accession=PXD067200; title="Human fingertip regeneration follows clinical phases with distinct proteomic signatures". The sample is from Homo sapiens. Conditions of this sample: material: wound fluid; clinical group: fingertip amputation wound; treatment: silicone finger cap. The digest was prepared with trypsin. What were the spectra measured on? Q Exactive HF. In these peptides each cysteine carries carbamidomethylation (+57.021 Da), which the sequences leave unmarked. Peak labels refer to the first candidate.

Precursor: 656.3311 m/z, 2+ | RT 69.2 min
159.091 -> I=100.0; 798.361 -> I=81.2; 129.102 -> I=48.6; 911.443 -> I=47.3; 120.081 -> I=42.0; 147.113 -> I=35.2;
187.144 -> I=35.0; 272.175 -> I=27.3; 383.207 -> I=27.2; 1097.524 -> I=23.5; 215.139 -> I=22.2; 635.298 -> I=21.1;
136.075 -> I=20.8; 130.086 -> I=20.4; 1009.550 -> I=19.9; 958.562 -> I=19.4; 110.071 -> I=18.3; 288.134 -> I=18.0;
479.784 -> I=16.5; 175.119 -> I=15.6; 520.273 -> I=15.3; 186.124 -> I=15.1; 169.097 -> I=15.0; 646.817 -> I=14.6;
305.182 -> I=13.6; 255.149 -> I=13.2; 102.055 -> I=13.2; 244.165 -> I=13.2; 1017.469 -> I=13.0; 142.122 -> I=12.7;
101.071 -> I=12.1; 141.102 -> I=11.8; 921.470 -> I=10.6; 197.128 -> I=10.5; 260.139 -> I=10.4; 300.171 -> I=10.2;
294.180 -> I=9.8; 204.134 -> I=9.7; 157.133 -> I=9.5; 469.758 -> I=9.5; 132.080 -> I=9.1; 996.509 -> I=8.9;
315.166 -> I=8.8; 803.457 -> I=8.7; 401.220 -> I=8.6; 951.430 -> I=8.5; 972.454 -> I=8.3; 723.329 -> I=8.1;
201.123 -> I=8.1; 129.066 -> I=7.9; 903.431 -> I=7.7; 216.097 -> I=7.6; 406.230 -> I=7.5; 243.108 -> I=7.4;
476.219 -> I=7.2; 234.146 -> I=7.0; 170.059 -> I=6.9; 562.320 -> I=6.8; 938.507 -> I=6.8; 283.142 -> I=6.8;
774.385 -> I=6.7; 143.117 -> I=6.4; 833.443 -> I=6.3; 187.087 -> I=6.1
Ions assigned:
129.102: y1-H2O
130.086: y1-NH3
136.075: imm Y
147.113: y1
159.091: imm W
186.124: y2-H2O
187.144: a2
197.128: b2-H2O
204.134: y2
215.139: b2
216.097: internal NT
260.139: internal TW-CO
272.175: internal WL-CO
288.134: internal TW
300.171: internal WL
305.182: y3
383.207: b3-H2O
401.220: b3
406.230: y4
520.273: y5
635.298: y6
774.385: b6-H2O
798.361: y7
911.443: y8
1097.524: y9
Best hit: ITWLYDNTTGK, probability 99%
Calculated monoisotopic mass: 1310.6507 Da
Matched intensity: 59%
Measured neutral mass: 1310.648 Da